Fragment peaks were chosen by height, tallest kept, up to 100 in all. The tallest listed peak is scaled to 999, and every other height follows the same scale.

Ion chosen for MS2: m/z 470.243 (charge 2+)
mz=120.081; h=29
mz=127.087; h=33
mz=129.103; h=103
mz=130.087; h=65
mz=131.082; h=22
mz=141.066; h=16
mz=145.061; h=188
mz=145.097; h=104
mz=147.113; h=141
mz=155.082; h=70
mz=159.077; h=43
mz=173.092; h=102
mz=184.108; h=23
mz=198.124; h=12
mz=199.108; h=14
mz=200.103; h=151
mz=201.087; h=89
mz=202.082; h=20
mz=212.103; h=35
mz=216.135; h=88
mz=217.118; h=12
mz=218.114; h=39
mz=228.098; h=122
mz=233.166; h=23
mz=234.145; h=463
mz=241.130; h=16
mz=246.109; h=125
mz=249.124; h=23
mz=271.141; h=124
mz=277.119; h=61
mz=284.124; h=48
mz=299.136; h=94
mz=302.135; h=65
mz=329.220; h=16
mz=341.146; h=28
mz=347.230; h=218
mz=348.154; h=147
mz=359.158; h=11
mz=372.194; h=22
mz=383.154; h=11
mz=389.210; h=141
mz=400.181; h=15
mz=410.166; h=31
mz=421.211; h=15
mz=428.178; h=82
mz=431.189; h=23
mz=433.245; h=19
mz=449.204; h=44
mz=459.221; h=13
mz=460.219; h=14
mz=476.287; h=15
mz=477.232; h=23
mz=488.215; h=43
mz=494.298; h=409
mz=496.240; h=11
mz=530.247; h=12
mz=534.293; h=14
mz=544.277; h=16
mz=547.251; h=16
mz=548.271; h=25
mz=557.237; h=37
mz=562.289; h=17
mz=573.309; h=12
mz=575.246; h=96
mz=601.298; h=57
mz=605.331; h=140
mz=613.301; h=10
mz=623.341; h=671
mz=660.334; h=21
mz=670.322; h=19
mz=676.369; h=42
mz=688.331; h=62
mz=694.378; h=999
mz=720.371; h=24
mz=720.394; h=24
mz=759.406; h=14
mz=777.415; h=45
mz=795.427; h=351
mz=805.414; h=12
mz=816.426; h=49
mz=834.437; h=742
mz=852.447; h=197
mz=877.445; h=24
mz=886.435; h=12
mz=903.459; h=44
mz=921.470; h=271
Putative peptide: SGTAEFLSK, 99%
Calculated monoisotopic mass: 938.4709 Da
Share of listed intensity explained: 82%
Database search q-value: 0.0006
Measured neutral mass: 938.471 Da
Fragment matches:
- 120.08: immonium F
- 129.10: y1-H2O
- 130.09: y1-NH3
- 131.08: int GT-CO
- 141.07: int GT-H2O
- 145.06: b2
- 145.10: int TA-CO
- 147.11: y1
- 155.08: int TA-H2O
- 159.08: int GT
- 173.09: int TA
- 201.09: int AE
- 216.14: y2-H2O
- 217.12: y2-NH3
- 218.11: a3
- 228.10: b3-H2O
- 234.15: y2
- 246.11: b3
- 249.12: int EF-CO
- 277.12: int EF
- 284.12: int TAE-H2O
- 299.14: b4-H2O
- 302.14: int TAE
- 329.22: y3-H2O
- 347.23: y3
- 348.15: int AEF
- 359.16: int GTAE
- 389.21: y7-H2O++
- 428.18: b5-H2O
- 449.20: int TAEF
- 476.29: y4-H2O
- 477.23: int EFLS
- 494.30: y4
- 575.25: b6-H2O
- 605.33: y5-H2O
- 623.34: y5
- 676.37: y6-H2O
- 688.33: b7-H2O
- 694.38: y6
- 777.42: y7-H2O
- 795.43: y7
- 834.44: y8-H2O
- 852.45: y8

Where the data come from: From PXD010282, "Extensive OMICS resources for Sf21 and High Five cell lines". Organisms in this study: Spodoptera frugiperda and Trichoplusia ni. Recorded for this sample: strain: High Five; material: cells; extract: tryptic peptides, high pH reversed-phase prefractionated; method: MaxQuant Andromeda peak list, HCD FTMS. Enzyme used for proteolysis: trypsin. The peak lists were processed by MaxQuant, which moves fragments of known charge to their 1+ m/z.